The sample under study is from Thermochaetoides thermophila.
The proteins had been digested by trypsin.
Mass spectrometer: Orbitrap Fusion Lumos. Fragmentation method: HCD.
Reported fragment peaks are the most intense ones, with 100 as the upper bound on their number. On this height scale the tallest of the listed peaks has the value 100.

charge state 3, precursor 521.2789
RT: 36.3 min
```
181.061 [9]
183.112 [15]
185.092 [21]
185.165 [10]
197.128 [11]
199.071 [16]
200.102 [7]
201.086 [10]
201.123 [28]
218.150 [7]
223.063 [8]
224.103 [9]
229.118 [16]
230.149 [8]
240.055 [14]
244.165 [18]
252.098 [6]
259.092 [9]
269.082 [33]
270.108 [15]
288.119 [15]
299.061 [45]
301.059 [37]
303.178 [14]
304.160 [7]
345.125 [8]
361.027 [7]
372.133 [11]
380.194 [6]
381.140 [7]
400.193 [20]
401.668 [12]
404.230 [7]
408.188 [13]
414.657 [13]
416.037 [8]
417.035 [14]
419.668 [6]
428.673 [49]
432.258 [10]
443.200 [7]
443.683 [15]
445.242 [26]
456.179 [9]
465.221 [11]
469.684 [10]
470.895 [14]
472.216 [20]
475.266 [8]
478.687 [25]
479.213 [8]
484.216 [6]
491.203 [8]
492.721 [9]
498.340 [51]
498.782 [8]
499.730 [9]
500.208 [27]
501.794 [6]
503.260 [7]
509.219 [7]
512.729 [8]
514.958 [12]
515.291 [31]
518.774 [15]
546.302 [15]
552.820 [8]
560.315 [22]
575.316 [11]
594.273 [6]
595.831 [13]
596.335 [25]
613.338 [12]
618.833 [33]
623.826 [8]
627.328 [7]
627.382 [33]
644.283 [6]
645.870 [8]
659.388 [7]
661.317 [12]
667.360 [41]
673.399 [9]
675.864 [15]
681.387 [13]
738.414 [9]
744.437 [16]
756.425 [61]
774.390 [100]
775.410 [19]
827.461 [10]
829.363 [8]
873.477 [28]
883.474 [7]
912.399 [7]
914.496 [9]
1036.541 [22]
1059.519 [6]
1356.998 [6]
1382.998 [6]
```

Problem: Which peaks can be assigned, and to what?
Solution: 304.16: y2; 432.26: y3; 560.32: y4; 673.40: y5; 744.44: y6; 873.48: y7; 1036.54: y8; 518.77: y8++; 575.32: y9++; 618.83: y10++; 667.36: y11++; 445.24: y11+++; 229.12: b2; 201.12: a2

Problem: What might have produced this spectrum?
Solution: LDPSIYEAIQKER (almost certain)
Probably co-isolated: QAAVSTKVDLAAWAK/3 at m/z 520.29, with 200.10: b2; 218.15: y2; 404.23: y3; 475.27: y4; 546.30: y5; 659.39: y6